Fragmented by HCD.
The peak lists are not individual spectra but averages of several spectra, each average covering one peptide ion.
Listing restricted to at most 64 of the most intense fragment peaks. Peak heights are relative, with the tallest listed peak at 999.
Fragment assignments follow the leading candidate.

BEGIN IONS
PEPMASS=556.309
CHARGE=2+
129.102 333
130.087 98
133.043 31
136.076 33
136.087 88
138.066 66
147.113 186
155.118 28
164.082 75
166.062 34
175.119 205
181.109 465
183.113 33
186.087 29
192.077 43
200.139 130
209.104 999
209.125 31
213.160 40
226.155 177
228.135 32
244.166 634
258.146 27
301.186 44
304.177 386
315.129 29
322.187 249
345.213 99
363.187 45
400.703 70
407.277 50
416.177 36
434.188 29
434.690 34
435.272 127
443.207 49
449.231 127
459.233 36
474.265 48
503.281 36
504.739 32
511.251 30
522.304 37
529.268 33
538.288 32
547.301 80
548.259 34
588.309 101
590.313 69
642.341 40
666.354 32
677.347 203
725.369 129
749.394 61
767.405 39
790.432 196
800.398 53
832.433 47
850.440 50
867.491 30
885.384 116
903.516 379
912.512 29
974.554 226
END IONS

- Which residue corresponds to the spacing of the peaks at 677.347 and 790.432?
  The gap equals 113.085 and corresponds to leucine or isoleucine (L/I), which has a residue mass of 113.084.

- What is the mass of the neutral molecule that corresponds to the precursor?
  Multiplying (m/z − 1.00728) by 2 gives a neutral mass of 1110.603 Da.

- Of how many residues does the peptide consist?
  It contains 11 residues.

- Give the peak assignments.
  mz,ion
147.113,y1
244.166,y2
345.213,y3
503.281,y5
590.313,y6
677.347,y7
790.432,y8
903.516,y9
974.554,y10
209.104,b2
322.187,b3
435.272,b4
522.304,b5
666.354,b7
767.405,b8
129.102,y1-H2O
130.087,y1-NH3
226.155,y2-H2O
304.177,b3-H2O
749.394,b8-H2O
850.440,b9-H2O
181.109,a2
407.277,a4
547.301,precursor-H2O²⁺

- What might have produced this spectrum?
  HALISSGTTPK - very high, 99%

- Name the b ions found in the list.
  b2, b3, b4, b5, b7 and b8.

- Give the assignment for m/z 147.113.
  The peak at m/z 147.113 is y1: the last residue (K), charge 1+.